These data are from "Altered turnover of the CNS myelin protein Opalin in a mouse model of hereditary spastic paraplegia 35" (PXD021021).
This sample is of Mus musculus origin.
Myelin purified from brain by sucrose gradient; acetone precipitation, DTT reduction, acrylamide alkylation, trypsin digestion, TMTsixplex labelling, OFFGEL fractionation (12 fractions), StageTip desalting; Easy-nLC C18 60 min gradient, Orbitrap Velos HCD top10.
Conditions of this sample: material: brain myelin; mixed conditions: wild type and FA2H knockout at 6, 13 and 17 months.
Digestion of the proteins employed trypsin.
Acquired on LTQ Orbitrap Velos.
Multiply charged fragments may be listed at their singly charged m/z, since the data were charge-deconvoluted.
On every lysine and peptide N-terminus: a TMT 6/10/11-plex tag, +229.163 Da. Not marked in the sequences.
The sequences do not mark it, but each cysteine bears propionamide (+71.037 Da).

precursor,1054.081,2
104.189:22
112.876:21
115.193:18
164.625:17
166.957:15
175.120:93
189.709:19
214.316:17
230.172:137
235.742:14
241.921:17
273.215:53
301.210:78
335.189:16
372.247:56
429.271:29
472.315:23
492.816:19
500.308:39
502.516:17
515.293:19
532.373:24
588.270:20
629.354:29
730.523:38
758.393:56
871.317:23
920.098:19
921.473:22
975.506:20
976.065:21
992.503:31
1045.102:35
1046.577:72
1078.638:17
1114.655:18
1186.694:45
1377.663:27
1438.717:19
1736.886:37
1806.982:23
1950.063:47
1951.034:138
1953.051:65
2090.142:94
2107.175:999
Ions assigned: 175.120: y1; 532.373: y2; 730.523: y4; 1806.982: y14; 301.210: b1; 372.247: b2; 429.271: b3; 500.308: b4; 629.354: b5; 758.393: b6; 921.473: b7; 992.503: b8; 1377.663: b11; 273.215: a1; 472.315: a4; 1045.102: precursor-H2O++; 2107.175: precursor; 230.172: tag ion
Proposed peptide: AAGAEEYAQQEVVKR - secure
Intensity explained: 67% | Bonds covered: 11 of 14 | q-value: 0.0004 | Protein match: 2',3'-cyclic-nucleotide 3'-phosphodiesterase (Cnp, P16330) | Position in protein: 261-275 | Organism: Mus musculus | Measured neutral mass: 2106.147 Da | Residues the ladder does not order: Q9-E11